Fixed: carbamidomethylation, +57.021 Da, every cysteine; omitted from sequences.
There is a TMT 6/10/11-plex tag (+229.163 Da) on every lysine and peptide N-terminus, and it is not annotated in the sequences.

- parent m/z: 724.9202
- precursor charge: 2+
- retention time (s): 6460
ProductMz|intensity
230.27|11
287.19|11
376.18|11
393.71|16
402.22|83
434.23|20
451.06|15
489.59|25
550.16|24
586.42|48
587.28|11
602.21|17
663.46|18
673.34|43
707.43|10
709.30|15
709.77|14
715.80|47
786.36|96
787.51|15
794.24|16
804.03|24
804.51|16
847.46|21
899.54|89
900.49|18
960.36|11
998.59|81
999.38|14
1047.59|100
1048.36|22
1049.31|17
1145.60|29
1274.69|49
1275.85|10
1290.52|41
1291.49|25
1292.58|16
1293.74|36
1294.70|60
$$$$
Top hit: GDSLALLVFER, 0.99
Formula: C63[13C]4H110N15[15N]O19 | Explained intensity: 63% | Order taken from the database: S3-L4
Annotation:
451.06  y3
550.16  y4
663.46  y5
847.46  y7
1047.59  y9
287.19  b1
402.22  b2
602.21  b4
673.34  b5
786.36  b6
899.54  b7
998.59  b8
1145.60  b9
1274.69  b10
434.23  y3-NH3
715.80  precursor-H2O++
787.51  b6 13C
900.49  b7 13C
1275.85  b10 13C

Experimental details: Source species: Paulinella chromatophora. Conditions of this sample: material: cells; channels: 10 differential centrifugation fractions plus whole cell lysate. Protein cleavage by trypsin. MS2 spectra: CID, acquired on Orbitrap Fusion Lumos. MS2 resolution: low (0.5 m/z tolerance).